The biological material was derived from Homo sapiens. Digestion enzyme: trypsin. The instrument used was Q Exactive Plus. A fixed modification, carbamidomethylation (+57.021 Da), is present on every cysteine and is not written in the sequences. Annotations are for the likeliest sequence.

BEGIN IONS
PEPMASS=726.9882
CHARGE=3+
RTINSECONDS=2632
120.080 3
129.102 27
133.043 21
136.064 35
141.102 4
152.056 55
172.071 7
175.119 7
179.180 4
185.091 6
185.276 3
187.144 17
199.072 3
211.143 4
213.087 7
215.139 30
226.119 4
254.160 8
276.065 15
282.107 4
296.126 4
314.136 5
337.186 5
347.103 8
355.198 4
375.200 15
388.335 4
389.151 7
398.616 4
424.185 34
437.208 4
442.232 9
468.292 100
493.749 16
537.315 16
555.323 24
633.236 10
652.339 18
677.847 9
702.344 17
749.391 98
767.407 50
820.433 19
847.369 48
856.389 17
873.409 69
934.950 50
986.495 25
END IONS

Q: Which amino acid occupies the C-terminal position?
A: Residue: valine (V).

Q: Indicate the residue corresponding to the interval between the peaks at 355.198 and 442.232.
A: Observed 87.034, residue mass 87.032, matched to serine (S).

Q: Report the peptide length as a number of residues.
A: Number of residues: 19.

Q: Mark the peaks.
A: 215.139 y2, 468.292 y4, 847.369 y7, 424.185 y7++, 355.198 b3, 442.232 b4, 702.344 b6, 873.409 b8, 437.208 b8++, 986.495 b9, 493.749 b9++, 537.315 y5-H3PO4, 652.339 y6-H3PO4, 749.391 y7-H3PO4, 375.200 y7-H3PO4++, 820.433 y8-H3PO4, 337.186 b3-H2O, 856.389 b8-NH3, 172.071 internal GN, 185.091 internal SP, 213.087 internal PD, 254.160 internal PR, 276.065 internal CD, 296.126 internal PES-H2O, 314.136 internal PES, 347.103 internal CDA, 389.151 internal LCD, 633.236 internal PDS[Phospho]PR, 133.043 imm C(cam)

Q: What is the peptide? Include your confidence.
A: KPESPYGNLCDAPDS[Phospho]PRPV (confident)